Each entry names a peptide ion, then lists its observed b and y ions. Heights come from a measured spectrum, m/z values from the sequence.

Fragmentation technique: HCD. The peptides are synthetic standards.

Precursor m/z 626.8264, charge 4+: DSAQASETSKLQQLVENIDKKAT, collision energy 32
1. <701.715, 1000> [y19^3]
2. <203.066, 725> [b2]
3. <678.036, 719> [y18^3]
4. <918.489, 393> [y8]
5. <120.066, 373> [y1]
6. <606.011, 357> [y16^3]
7. <562.320, 324> [y5]
8. <447.293, 321> [y4]
9. <402.162, 288> [b4]
10. <1017.557, 272> [y9]
11. <908.512, 267> [y16^2]
12. <744.401, 246> [y20^3]
13. <789.446, 241> [y7]
14. <649.025, 231> [y17^3]
15. <319.198, 213> [y3]
16. <473.199, 201> [b5]
17. <1016.550, 200> [y18^2]
18. <509.282, 197> [y9^2]
19. <572.328, 183> [y15^3]
20. <274.103, 170> [b3]
21. <1052.068, 163> [y19^2]
22. <768.080, 160> [y21^3]
23. <459.748, 157> [y8^2]
24. <191.103, 136> [y2]
25. <750.425, 133> [y13^2]
26. <395.227, 130> [y7^2]
27. <857.989, 129> [y15^2]
28. <675.404, 129> [y6]
29. <973.034, 102> [y17^2]
30. <629.854, 100> [y11^2]
31. <565.824, 86> [y10^2]
32. <693.883, 84> [y12^2]
33. <814.473, 75> [y14^2]
34. <1130.642, 54> [y10]
35. <338.205, 41> [y6^2]
36. <543.317, 30> [y14^3]
37. <224.150, 20> [y4^2]
38. <281.663, 20> [y5^2]

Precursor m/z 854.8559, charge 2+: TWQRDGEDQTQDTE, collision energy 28
1. <1116.470, 1000> [b9]
2. <249.108, 860> [y2]
3. <288.134, 772> [b2]
4. <988.412, 729> [b8]
5. <1217.518, 666> [b10]
6. <873.385, 638> [b7]
7. <1345.577, 606> [b11]
8. <730.805, 583> [b12^2]
9. <781.329, 435> [b13^2]
10. <148.060, 416> [y1]
11. <1460.604, 357> [b12]
12. <609.263, 343> [b10^2]
13. <492.194, 340> [y4]
14. <572.294, 316> [b4]
15. <364.135, 298> [y3]
16. <593.241, 284> [y5]
17. <687.321, 262> [b5]
18. <558.739, 219> [b9^2]
19. <1421.578, 207> [y12]
20. <673.292, 198> [b11^2]
21. <1293.519, 147> [y11]
22. <744.342, 142> [b6]
23. <416.193, 96> [b3]
24. <711.292, 80> [y12^2]
25. <721.300, 69> [y6]
26. <804.332, 43> [y13^2]
27. <494.710, 41> [b8^2]
28. <836.327, 41> [y7]
29. <1137.418, 26> [y10]
30. <647.263, 26> [y11^2]
31. <965.369, 16> [y8]

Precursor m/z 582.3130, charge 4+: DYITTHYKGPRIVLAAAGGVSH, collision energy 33
1. <156.077, 1000> [y1]
2. <243.109, 853> [y2]
3. <456.220, 720> [y5]
4. <279.098, 439> [b2]
5. <683.385, 365> [y20^3]
6. <645.690, 298> [y19^3]
7. <527.257, 276> [y6]
8. <864.975, 272> [b15^2]
9. <399.199, 209> [y4]
10. <900.494, 187> [b16^2]
11. <578.325, 149> [y17^3]
12. <829.457, 147> [b14^2]
13. <264.132, 122> [y6^2]
14. <598.294, 105> [y7]
15. <798.454, 104> [y16^2]
16. <772.915, 102> [b13^2]
17. <342.177, 93> [y3]
18. <612.008, 88> [y18^3]
19. <652.875, 88> [y14^2]
20. <716.923, 70> [y15^2]
21. <392.182, 65> [b3]
22. <228.614, 60> [y5^2]
23. <200.103, 42> [y4^2]
24. <866.984, 33> [y17^2]
25. <299.651, 27> [y7^2]
26. <917.508, 24> [y18^2]
27. <493.229, 23> [b4]
28. <723.380, 23> [b12^2]
29. <666.838, 19> [b11^2]
30. <731.336, 17> [b6]
31. <624.365, 16> [y13^2]
32. <553.307, 16> [b14^3]
33. <782.416, 16> [y9]
34. <894.399, 15> [b7]
35. <936.012, 15> [b17^2]
36. <576.986, 12> [b15^3]
37. <515.612, 12> [b13^3]
38. <881.484, 12> [y10]
39. <968.032, 9> [y19^2]
40. <1022.494, 7> [b8]
41. <171.592, 6> [y3^2]
42. <724.392, 5> [b21^3]
43. <737.739, 5> [y21^3]
44. <993.034, 5> [b19^2]
45. <532.639, 5> [y16^3]
46. <335.169, 3> [y8^2]

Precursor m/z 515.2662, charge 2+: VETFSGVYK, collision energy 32
1. <801.414, 1000> [y7]
2. <229.118, 643> [b2]
3. <310.176, 472> [y2]
4. <553.298, 409> [y5]
5. <930.457, 293> [y8]
6. <700.366, 251> [y6]
7. <466.266, 167> [y4]
8. <147.113, 109> [y1]
9. <330.166, 56> [b3]
10. <409.245, 54> [y3]
11. <621.288, 23> [b6]
12. <350.687, 22> [y6^2]
13. <401.211, 5> [y7^2]
14. <720.356, 2> [b7]

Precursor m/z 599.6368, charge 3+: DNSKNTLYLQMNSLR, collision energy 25
1. <748.377, 1000> [y6]
2. <620.318, 934> [y5]
3. <773.379, 529> [b7]
4. <936.442, 495> [b8]
5. <489.278, 487> [y4]
6. <861.461, 375> [y7]
7. <660.295, 301> [b6]
8. <1024.524, 249> [y8]
9. <468.725, 152> [b8^2]
10. <431.234, 135> [y7^2]
11. <374.692, 104> [y6^2]
12. <755.354, 99> [b13^2]
13. <375.235, 97> [y3]
14. <525.267, 87> [b9^2]
15. <1049.526, 83> [b9]
16. <387.193, 83> [b7^2]
17. <175.119, 73> [y1]
18. <512.766, 67> [y8^2]
19. <230.077, 64> [b2]
20. <784.417, 55> [y13^2]
21. <330.651, 44> [b6^2]
22. <288.203, 39> [y2]
23. <589.296, 39> [b10^2]
24. <1177.585, 39> [b10]
25. <310.663, 38> [y5^2]
26. <559.247, 28> [b5]
27. <445.204, 21> [b4]
28. <654.816, 16> [b11^2]
29. <317.109, 14> [b3]
30. <740.901, 8> [y12^2]
31. <245.143, 7> [y4^2]

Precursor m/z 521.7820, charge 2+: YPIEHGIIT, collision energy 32
1. <810.414, 1000> [b7]
2. <697.330, 530> [b6]
3. <233.150, 285> [y2]
4. <120.066, 272> [y1]
5. <349.169, 212> [b6^2]
6. <405.711, 193> [b7^2]
7. <879.493, 152> [y8]
8. <923.499, 121> [b8]
9. <440.250, 101> [y8^2]
10. <261.123, 82> [b2]
11. <640.309, 80> [b5]
12. <540.314, 56> [y5]
13. <503.250, 40> [b4]
14. <320.658, 40> [b5^2]
15. <462.253, 19> [b8^2]
16. <374.207, 14> [b3]

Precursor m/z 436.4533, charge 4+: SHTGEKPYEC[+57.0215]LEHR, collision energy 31
1. <225.098, 1000> [b2]
2. <312.178, 806> [y2]
3. <552.251, 720> [y8^2]
4. <441.220, 611> [y3]
5. <368.503, 443> [y8^3]
6. <175.119, 329> [y1]
7. <714.335, 300> [y5]
8. <843.378, 281> [y6]
9. <554.305, 275> [y4]
10. <503.724, 272> [y7^2]
11. <512.210, 203> [b5]
12. <1006.441, 164> [y7]
13. <326.146, 156> [b3]
14. <506.905, 154> [y12^3]
15. <595.251, 129> [b10^2]
16. <515.235, 129> [b9^2]
17. <357.671, 118> [y5^2]
18. <156.593, 113> [y2^2]
19. <1103.494, 91> [y8]
20. <383.167, 82> [b4]
21. <422.193, 75> [y6^2]
22. <616.298, 73> [y9^2]
23. <709.330, 70> [y11^2]
24. <473.222, 60> [y11^3]
25. <640.305, 57> [b6]
26. <450.714, 53> [b8^2]
27. <277.656, 37> [y4^2]
28. <552.591, 23> [y13^3]
29. <411.201, 23> [y9^3]
30. <221.114, 23> [y3^2]
31. <651.793, 23> [b11^2]
32. <680.819, 22> [y10^2]

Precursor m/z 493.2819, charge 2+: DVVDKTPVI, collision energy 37
1. <215.103, 1000> [b2]
2. <328.223, 835> [y3]
3. <132.102, 580> [y1]
4. <658.341, 469> [b6]
5. <429.271, 203> [y4]
6. <672.393, 142> [y6]
7. <231.170, 140> [y2]
8. <771.461, 89> [y7]
9. <429.198, 86> [b4]
10. <314.171, 81> [b3]
11. <755.393, 52> [b7]
12. <854.462, 27> [b8]

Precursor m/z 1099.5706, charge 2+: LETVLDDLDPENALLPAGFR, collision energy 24
1. <547.299, 1000> [y5]
2. <1184.642, 307> [y11]
3. <660.383, 173> [y6]
4. <1014.499, 119> [b9]
5. <1299.669, 117> [y12]
6. <443.250, 85> [b4]
7. <344.182, 70> [b3]
8. <786.388, 62> [b7]
9. <379.209, 54> [y3]
10. <773.467, 52> [y7]
11. <1642.807, 51> [y15]
12. <671.361, 49> [b6]
13. <556.334, 48> [b5]
14. <1651.843, 40> [b15]
15. <899.472, 40> [b8]
16. <844.504, 38> [y8]
17. <1527.780, 34> [y14]
18. <243.134, 34> [b2]
19. <1412.753, 31> [y13]
20. <1755.891, 27> [y16]
21. <1538.758, 26> [b14]
22. <175.119, 25> [y1]
23. <958.547, 24> [y9]
24. <1425.674, 23> [b13]
25. <450.246, 17> [y4]
26. <322.187, 11> [y2]
27. <1087.589, 9> [y10]
28. <878.449, 8> [y16^2]
29. <592.825, 6> [y11^2]
30. <1240.594, 6> [b11]
31. <1354.637, 5> [b12]
32. <927.983, 2> [y17^2]

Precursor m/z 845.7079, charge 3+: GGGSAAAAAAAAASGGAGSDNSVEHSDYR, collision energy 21
1. <1032.454, 1000> [y22^2]
2. <996.936, 959> [y21^2]
3. <1067.973, 898> [y23^2]
4. <961.417, 865> [y20^2]
5. <925.899, 755> [y19^2]
6. <890.380, 594> [y18^2]
7. <1103.491, 541> [y24^2]
8. <854.862, 497> [y17^2]
9. <819.343, 361> [y16^2]
10. <472.215, 323> [b7]
11. <614.289, 318> [b9]
12. <543.252, 308> [b8]
13. <775.827, 296> [y15^2]
14. <685.326, 265> [b10]
15. <401.178, 248> [b6]
16. <756.363, 211> [b11]
17. <338.182, 186> [y2]
18. <330.141, 171> [b5]
19. <827.401, 163> [b12]
20. <1139.010, 159> [y25^2]
21. <747.316, 104> [y14^2]
22. <998.441, 88> [b25^2]
23. <898.438, 83> [b13]
24. <985.470, 73> [b14]
25. <259.104, 64> [b4]
26. <1099.471, 50> [b27^2]
27. <806.343, 42> [y6]
28. <718.805, 38> [y13^2]
29. <683.287, 36> [y12^2]
30. <1106.486, 33> [y9]
31. <540.241, 30> [y4]
32. <677.300, 27> [y5]
33. <1365.567, 19> [y12]
34. <172.072, 18> [b3]
35. <1170.550, 18> [b17]
36. <175.119, 17> [y1]
37. <553.747, 17> [y9^2]
38. <992.443, 16> [y8]
39. <905.411, 14> [y7]
40. <654.776, 13> [y11^2]
41. <1493.625, 11> [y14]

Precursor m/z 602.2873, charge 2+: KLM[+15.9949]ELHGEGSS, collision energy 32
1. <477.739, 1000> [b8^2]
2. <506.250, 875> [b9^2]
3. <573.226, 672> [y6]
4. <549.766, 612> [b10^2]
5. <413.218, 576> [b7^2]
6. <768.407, 530> [b6]
7. <384.707, 488> [b6^2]
8. <962.388, 390> [y9]
9. <631.348, 328> [b5]
10. <1011.493, 299> [b9]
11. <193.082, 227> [y2]
12. <1075.472, 225> [y10]
13. <436.167, 223> [y5]
14. <518.264, 221> [b4]
15. <686.310, 201> [y7]
16. <242.186, 178> [b2]
17. <815.353, 162> [y8]
18. <106.050, 119> [y1]
19. <825.429, 107> [b7]
20. <250.103, 107> [y3]
21. <389.222, 84> [b3]
22. <954.471, 82> [b8]
23. <379.146, 47> [y4]
24. <538.240, 33> [y10^2]
25. <1098.525, 15> [b10]

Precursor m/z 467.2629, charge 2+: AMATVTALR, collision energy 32
1. <731.441, 1000> [y7]
2. <660.404, 521> [y6]
3. <460.288, 411> [y4]
4. <175.119, 409> [y1]
5. <203.085, 369> [b2]
6. <559.356, 337> [y5]
7. <359.240, 83> [y3]
8. <274.122, 58> [b3]
9. <288.203, 44> [y2]
10. <862.482, 35> [y8]